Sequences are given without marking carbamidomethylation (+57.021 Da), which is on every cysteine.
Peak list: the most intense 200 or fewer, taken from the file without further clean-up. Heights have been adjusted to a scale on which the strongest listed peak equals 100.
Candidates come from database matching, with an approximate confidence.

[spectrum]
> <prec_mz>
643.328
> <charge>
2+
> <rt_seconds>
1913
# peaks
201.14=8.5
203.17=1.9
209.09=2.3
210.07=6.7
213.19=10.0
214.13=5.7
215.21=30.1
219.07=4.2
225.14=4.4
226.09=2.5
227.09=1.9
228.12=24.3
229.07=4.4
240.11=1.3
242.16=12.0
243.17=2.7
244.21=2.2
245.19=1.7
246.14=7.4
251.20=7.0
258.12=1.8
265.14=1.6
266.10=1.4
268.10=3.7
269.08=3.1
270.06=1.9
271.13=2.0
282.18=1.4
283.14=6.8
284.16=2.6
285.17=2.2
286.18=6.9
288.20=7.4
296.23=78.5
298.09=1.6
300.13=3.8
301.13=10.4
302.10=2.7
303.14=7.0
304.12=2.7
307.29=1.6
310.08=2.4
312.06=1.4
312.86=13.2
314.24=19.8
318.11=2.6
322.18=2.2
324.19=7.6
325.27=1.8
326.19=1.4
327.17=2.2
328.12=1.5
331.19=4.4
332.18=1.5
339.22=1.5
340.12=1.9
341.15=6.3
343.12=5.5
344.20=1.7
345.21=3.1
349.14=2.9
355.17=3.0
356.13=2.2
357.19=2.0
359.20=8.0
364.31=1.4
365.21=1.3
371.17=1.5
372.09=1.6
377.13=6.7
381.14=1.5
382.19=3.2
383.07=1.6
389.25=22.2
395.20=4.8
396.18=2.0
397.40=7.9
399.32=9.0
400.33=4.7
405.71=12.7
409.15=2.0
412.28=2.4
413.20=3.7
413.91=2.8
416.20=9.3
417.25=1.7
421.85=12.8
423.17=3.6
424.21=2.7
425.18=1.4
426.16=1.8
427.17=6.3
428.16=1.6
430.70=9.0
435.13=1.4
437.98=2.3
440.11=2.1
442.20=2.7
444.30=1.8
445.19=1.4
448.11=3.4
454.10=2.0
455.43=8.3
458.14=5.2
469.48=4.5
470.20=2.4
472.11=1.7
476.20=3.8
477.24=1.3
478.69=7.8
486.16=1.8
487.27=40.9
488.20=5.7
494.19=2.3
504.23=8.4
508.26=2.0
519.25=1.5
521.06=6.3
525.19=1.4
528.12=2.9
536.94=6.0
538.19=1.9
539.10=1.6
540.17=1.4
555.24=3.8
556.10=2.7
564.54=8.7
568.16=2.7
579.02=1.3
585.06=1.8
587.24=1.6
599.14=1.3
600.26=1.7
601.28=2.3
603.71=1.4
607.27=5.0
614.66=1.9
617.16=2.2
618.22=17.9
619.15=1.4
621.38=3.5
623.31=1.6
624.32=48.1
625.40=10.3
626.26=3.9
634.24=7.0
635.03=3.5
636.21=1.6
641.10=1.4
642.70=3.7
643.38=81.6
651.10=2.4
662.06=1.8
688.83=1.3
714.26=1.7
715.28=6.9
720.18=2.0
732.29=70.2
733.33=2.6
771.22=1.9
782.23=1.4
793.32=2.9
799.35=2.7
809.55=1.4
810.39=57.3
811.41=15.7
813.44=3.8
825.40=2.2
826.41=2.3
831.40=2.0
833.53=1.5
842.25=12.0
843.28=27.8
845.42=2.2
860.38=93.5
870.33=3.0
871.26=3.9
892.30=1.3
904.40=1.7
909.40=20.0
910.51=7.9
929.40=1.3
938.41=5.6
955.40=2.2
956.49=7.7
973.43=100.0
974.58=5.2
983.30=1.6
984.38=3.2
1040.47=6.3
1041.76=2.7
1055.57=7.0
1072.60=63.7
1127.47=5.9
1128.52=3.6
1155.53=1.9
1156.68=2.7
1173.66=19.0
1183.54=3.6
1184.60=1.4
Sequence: GTSMVWHAIQR
Assignment confidence: secure, 99%
Other possibilities: none
PTMs: none; Calculated mass: 1284.6397 Da; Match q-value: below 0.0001; From protein: Probable xanthine dehydrogenase subunit D (pucD, O32144); Measured neutral mass: 1284.641 Da
Fragment matches: b3-H2O = 228.12, b3 = 246.14, y2 = 303.14, y5++ = 312.86, a4 = 349.14, b4-H2O = 359.20, b4 = 377.13, y3-NH3 = 399.32, y6++ = 405.71, y3 = 416.20, y3 13C = 417.25, y7++ = 455.43, b5-H2O = 458.14, b5 = 476.20, b5 13C = 477.24, y4 = 487.27, y4 13C = 488.20, y9++ = 564.54, y5 = 624.32, y5 13C = 625.40, b7 = 799.35, y6 = 810.39, y6 13C = 811.41, b8 = 870.33, y7 = 909.40, y7 13C = 910.51, y8 = 1040.47, y9 = 1127.47, y9 13C = 1128.52

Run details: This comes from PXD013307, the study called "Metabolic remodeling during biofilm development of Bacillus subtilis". This one is from Bacillus subtilis subsp. subtilis NCIB 3610 = ATCC 6051 = DSM 10. Cell pellets lysed in 6 M guanidine HCl with heating, methanol precipitation, reduction/alkylation (TCEP/CAA) in urea, overnight trypsin digestion, Strata-X desalting; peptides analysed by nanoLC-MS/MS on Orbitrap instruments. Recorded for this sample: strain: NCIB 3610; material: pellicle biofilm cells; time: 28 h. Proteolytic enzyme: trypsin. The spectra were recorded with HCD fragmentation. Low-resolution MS/MS; allow 0.5 m/z on fragment masses.